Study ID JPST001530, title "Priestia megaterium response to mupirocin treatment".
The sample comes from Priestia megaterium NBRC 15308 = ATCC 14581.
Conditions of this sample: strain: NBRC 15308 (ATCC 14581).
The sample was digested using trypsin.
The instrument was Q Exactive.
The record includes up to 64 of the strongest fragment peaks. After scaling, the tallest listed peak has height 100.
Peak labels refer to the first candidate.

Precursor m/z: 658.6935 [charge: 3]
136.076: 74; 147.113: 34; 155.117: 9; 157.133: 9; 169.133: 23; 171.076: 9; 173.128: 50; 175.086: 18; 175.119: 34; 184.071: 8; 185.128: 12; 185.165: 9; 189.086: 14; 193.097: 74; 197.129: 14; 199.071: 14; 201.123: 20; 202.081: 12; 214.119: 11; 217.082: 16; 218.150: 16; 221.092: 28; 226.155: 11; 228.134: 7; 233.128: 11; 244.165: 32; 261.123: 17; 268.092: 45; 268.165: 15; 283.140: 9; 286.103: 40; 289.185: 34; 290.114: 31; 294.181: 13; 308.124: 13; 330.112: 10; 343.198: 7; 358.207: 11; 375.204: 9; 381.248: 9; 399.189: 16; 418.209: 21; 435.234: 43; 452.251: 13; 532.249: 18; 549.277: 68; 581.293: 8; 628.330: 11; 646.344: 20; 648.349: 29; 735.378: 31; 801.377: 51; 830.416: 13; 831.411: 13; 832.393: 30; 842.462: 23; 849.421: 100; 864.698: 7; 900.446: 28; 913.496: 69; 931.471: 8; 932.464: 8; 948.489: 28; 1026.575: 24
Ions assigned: 175.12 = y1 +R | 435.23 = y3 +PY | 549.28 = y4 +N | 648.35 = y5 +V | 735.38 = y6 +S | 849.42 = y7 +N | 948.49 = y8 +V | 646.34 = b6 | 842.46 = b8 +PV | 913.50 = b9 +A | 1026.58 = b10 +L | 418.21 = y3-NH3 | 532.25 = y4-NH3 | 831.41 = y7-H2O | 832.39 = y7-NH3 | 628.33 = b6-H2O | 157.13 = int AL-CO | 169.13 = int PV-CO | 171.08 = int TS-H2O | 173.13 = int LS-CO | 184.07 = int NS-H2O | 185.13 = int AL | 189.09 = int TS | 197.13 = int PV | 201.12 = int LS | 202.08 = int NS | 214.12 = int VN | 233.13 = int PY-CO | 261.12 = int PY | 268.17 = int PVA | 381.25 = int PVAL | 136.08 = imm. Y
Match: KLSETSPVALVNSVNPYR
How sure: 99%
Calculated mass: 1973.0582 Da
Precursor mass error: +0.2 ppm
Protein match: Threonine synthase (thrC, A0A0B6AS10)
Location: 142-159
Protein's organism: Priestia megaterium
Measured neutral mass: 1973.059 Da
Residues whose order the peaks leave open: K1-S6, P7-V8, P16-Y17
Probably co-isolated: DTSLVGYESAFK (2+), giving 147.11 = y1 | 217.08 = b2 | 294.18 = y2 | 452.25 = y4 | 581.29 = y5 | 801.38 = y7 | 900.45 = y8